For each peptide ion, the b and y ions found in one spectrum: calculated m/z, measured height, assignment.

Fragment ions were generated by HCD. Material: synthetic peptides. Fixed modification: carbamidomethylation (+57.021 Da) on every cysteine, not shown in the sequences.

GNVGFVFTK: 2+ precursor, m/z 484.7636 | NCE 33
147.113 = 0.23 (y1), 172.072 = 1.00 (b2)
248.160 = 0.42 (y2), 271.140 = 0.04 (b3)
395.229 = 0.60 (y3), 494.297 = 0.25 (y4)
641.366 = 0.19 (y5), 698.387 = 0.87 (y6)
797.456 = 0.15 (y7)

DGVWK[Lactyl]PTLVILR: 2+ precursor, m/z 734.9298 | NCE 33
173.056 = 0.02 (b2), 175.119 = 0.09 (y1)
272.124 = 0.08 (b3), 288.203 = 0.03 (y2)
401.287 = 0.03 (y3), 406.274 = 0.01 (y7^2+)
458.203 = 0.08 (b4), 500.355 = 0.02 (y4)
506.332 = 0.02 (y8^2+), 613.440 = 0.02 (y5)
658.320 = 0.06 (b5), 714.487 = 0.02 (y6)
811.540 = 1.00 (y7), 1011.656 = 0.19 (y8)
1197.735 = 0.13 (y9)

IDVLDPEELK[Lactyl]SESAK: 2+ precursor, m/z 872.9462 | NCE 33
147.113 = 0.02 (y1), 218.150 = 0.02 (y2)
229.118 = 0.41 (b2), 305.182 = 0.05 (y3)
328.187 = 0.54 (b3), 434.225 = 0.04 (y4)
441.271 = 0.03 (b4), 521.257 = 0.18 (y5)
556.298 = 0.05 (b5), 595.301 = 0.15 (y10^2+)
652.814 = 0.01 (y11^2+), 709.357 = 0.01 (y12^2+)
721.373 = 0.14 (y6), 782.393 = 0.01 (b7)
834.457 = 0.11 (y7), 911.436 = 0.01 (b8)
963.499 = 0.11 (y8), 1024.520 = 0.01 (b9)
1092.542 = 0.07 (y9), 1189.595 = 1.00 (y10)
1304.622 = 0.33 (y11), 1417.706 = 0.13 (y12)
1516.774 = 0.02 (y13), 1631.801 = 0.01 (y14)

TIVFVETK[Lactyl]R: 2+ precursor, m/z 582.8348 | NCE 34
175.119 = 0.29 (y1), 215.139 = 0.71 (b2)
314.207 = 0.17 (b3), 352.701 = 0.01 (y5^2+)
375.235 = 0.03 (y2), 426.235 = 0.01 (y6^2+)
461.276 = 0.02 (b4), 476.283 = 0.14 (y3)
560.344 = 0.01 (b5), 605.325 = 0.40 (y4)
704.394 = 0.60 (y5), 851.462 = 0.99 (y6)
950.531 = 1.00 (y7), 1063.615 = 0.01 (y8)

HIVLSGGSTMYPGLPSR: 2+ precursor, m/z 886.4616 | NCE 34
175.119 = 0.19 (y1), 251.150 = 0.91 (b2)
262.151 = 0.04 (y2), 350.219 = 0.41 (b3)
359.204 = 0.16 (y3), 463.303 = 0.10 (b4)
472.288 = 0.03 (y4), 550.335 = 0.03 (b5)
626.362 = 0.29 (y6), 664.378 = 0.01 (b7)
789.425 = 0.09 (y7), 920.466 = 0.06 (y8)
983.498 = 0.02 (b10), 1021.514 = 0.05 (y9)
1108.546 = 0.05 (y10), 1146.561 = 0.02 (b11)
1165.567 = 0.13 (y11), 1222.589 = 0.35 (y12)
1309.620 = 0.57 (y13), 1422.705 = 0.54 (y14)
1521.773 = 1.00 (y15), 1634.857 = 0.10 (y16)

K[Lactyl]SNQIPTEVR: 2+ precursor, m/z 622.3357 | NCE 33
175.119 = 0.22 (y1), 274.187 = 0.11 (y2)
288.155 = 0.10 (b2), 301.169 = 0.01 (y5^2+)
402.198 = 0.09 (b3), 403.230 = 0.01 (y3)
504.278 = 0.02 (y4), 530.257 = 0.21 (b4)
601.330 = 1.00 (y5), 643.341 = 0.04 (b5)
714.414 = 0.18 (y6), 842.473 = 0.10 (y7)
956.516 = 0.23 (y8), 1043.548 = 0.18 (y9)

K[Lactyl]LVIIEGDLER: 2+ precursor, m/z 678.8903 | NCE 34
175.119 = 0.25 (y1), 304.162 = 0.02 (y2)
314.207 = 0.43 (b2), 413.258 = 0.01 (b7^2+)
413.276 = 0.52 (b3), 417.246 = 0.15 (y3)
522.290 = 0.07 (y9^2+), 526.360 = 0.05 (b4)
532.273 = 0.03 (y4), 589.294 = 0.20 (y5)
718.337 = 0.27 (y6), 831.421 = 0.57 (y7)
944.505 = 0.75 (y8), 1043.573 = 1.00 (y9)
1156.657 = 0.13 (y10)

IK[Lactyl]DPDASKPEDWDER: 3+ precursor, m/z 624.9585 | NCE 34
175.119 = 0.37 (y1), 304.162 = 0.48 (y2)
314.207 = 0.16 (b2), 429.234 = 0.13 (b3)
473.699 = 0.07 (y7^2+), 526.287 = 0.05 (b4)
605.268 = 0.13 (y4), 616.781 = 0.06 (y10^2+)
674.294 = 0.04 (y11^2+), 712.351 = 0.04 (b6)
720.295 = 0.11 (y5), 722.821 = 0.38 (y12^2+)
780.334 = 0.07 (y13^2+), 799.383 = 0.03 (b7)
849.337 = 0.08 (y6), 880.392 = 0.04 (y14^2+)
946.390 = 1.00 (y7), 1074.485 = 0.06 (y8)
1161.517 = 0.10 (y9), 1232.554 = 0.04 (y10)
1347.581 = 0.03 (y11)